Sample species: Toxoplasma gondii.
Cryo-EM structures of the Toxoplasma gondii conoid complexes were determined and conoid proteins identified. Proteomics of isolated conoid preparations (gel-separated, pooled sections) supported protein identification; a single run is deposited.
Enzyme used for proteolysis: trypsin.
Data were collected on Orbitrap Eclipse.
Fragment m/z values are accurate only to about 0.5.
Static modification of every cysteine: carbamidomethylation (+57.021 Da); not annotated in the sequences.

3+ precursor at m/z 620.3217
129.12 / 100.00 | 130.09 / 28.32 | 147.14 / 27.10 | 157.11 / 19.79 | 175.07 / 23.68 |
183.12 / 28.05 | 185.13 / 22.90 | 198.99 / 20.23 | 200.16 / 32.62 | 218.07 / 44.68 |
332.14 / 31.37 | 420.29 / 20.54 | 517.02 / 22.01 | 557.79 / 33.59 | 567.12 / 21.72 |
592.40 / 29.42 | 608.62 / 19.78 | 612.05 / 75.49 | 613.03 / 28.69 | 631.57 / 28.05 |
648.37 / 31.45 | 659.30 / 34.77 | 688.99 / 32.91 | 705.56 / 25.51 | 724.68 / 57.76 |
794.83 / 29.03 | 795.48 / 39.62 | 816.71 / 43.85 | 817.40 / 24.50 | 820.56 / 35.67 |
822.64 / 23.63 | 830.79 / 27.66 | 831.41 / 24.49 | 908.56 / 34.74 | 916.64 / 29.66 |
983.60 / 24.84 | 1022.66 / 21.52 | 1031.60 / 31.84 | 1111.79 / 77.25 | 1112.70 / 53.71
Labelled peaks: 175.07: y1, 659.30: y5, 916.64: y8, 1031.60: y9, 567.12: y10++, 631.57: y11++, 688.99: y12++, 724.68: y13++, 816.71: y15++, 157.11: y1-H2O, 200.16: a2
Proposed sequence: QVALADETDGSLENKLR
Confidence: high
Mods: none
Formula: C77H131N23O30
Monoisotopic mass: 1857.9432 Da
Explained intensity: 26%
Cleavages seen: 9 of 16
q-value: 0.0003
Source protein: Uncharacterized protein (TGME49_258970, S8F418)
Residues: 75-91
Species: Toxoplasma gondii
Precursor neutral mass: 1857.943 Da